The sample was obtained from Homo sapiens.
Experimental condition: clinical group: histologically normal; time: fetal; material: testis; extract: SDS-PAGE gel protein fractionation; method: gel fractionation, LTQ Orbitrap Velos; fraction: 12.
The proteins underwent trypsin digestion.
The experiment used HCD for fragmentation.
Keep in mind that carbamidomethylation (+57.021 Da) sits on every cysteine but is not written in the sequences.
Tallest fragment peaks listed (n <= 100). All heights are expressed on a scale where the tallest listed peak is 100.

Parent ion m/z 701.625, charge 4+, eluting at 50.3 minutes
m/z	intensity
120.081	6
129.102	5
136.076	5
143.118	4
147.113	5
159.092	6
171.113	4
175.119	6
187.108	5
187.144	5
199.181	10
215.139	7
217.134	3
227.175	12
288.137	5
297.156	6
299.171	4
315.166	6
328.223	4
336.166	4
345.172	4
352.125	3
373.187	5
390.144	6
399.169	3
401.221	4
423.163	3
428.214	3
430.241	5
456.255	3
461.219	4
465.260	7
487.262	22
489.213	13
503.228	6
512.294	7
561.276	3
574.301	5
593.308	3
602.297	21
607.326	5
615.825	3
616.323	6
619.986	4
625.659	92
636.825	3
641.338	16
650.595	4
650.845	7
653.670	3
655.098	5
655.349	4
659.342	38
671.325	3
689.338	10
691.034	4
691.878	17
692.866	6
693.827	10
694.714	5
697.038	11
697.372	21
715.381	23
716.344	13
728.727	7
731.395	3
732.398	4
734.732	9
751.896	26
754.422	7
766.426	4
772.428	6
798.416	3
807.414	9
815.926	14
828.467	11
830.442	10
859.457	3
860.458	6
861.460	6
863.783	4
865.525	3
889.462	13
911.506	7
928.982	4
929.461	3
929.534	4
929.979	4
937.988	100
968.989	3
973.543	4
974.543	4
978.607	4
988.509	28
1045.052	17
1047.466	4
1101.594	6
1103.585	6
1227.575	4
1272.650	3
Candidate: (+43.01)-VSQMLILTPFQGQGHGAQLLETVHR
Match confidence: near certain
Next best: n/a
PTMs: carbamylation on the N-terminus; Molecular formula: C123H199N37O36S; Theoretical neutral mass: 2802.4599 Da; Explained intensity: 59%; Organism: Homo sapiens; Observed mass: 2802.471 Da; Residues the ladder does not order: V1-M4, G12-Q18, T22-H24
Identified fragments:
mz,ion
120.08,immonium F
175.12,y1
187.14,internal LT-CO
199.18,internal LI-CO
215.14,internal LT
227.18,internal LI
328.22,internal ILT
373.19,internal PFQ
461.22,a4
489.21,b4
512.29,y4
574.30,a5
593.31,y16+++
602.30,b5
625.66,y17+++
641.34,y5
650.85,y12-NH3++
697.04,y19+++
697.37,prec-NH3++++
715.38,b6
734.73,y20+++
751.90,y14++
754.42,y6
772.43,y21+++
807.41,y15-NH3++
815.93,y15++
828.47,b7
889.46,y16++
911.51,b8-H2O
928.98,y17-H2O++
937.99,y17++
968.99,b18++
988.51,y18++
1045.05,y19++
1101.59,y20++